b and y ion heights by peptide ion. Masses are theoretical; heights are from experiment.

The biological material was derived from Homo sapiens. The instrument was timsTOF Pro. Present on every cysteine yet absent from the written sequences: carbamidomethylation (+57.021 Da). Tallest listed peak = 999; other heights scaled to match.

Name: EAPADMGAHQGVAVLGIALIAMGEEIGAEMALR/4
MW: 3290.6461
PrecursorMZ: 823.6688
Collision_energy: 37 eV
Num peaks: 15
359.24 285 y3
582.76 763 b12++
618.28 778 b13++
667.81 620 b14++
690.36 202 y6
747.38 999 y7
844.92 379 b18++
860.47 394 y8
901.47 315 b19++
989.51 187 y9
1118.55 374 y10
1175.57 374 y11
1301.65 374 b27++
1334.62 197 b14
1377.65 128 y13

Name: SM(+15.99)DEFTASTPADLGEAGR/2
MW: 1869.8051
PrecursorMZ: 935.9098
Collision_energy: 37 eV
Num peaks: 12
479.14 785 b4
489.24 866 y5
602.33 999 y6
626.21 877 b5
717.35 510 y7
727.26 571 b6
798.30 816 b7
885.33 489 b8
885.44 612 y9
1073.52 581 y11
1144.56 642 y12
1245.61 612 y13

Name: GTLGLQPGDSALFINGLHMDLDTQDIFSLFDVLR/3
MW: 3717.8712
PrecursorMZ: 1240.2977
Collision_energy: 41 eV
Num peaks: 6
329.18 999 b4
442.27 821 b5
570.32 761 b6
839.43 811 b9
996.55 583 y8
1575.28 979 y28++

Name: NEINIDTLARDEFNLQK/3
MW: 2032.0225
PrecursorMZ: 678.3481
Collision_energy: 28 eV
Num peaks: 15
244.09 934 b2
357.18 789 b3
388.26 811 y3
471.22 789 b4
502.30 434 y4
584.30 391 b5
649.37 304 y5
699.33 94 b6
725.37 999 y12++
778.41 536 y6
781.91 608 y13++
823.39 427 b14++
838.93 644 y14++
893.44 470 y7
895.48 869 y15++

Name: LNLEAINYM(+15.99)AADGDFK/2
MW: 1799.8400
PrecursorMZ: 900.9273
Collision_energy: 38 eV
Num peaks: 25
228.13 264 b2
294.18 243 y2
341.22 248 b3
409.21 227 y3
466.23 246 y4
470.26 297 b4
541.30 999 b5
581.26 346 y5
652.29 451 y6
654.38 199 b6
723.33 328 y7
768.43 346 b7
870.37 267 y8
931.49 138 b8
1033.43 260 y9
1078.52 201 b9
1147.47 363 y10
1149.56 105 b10
1220.60 77 b11
1260.56 26 y11
1331.59 194 y12
1335.62 187 b12
1392.65 65 b13
1460.64 164 y13
1573.72 28 y14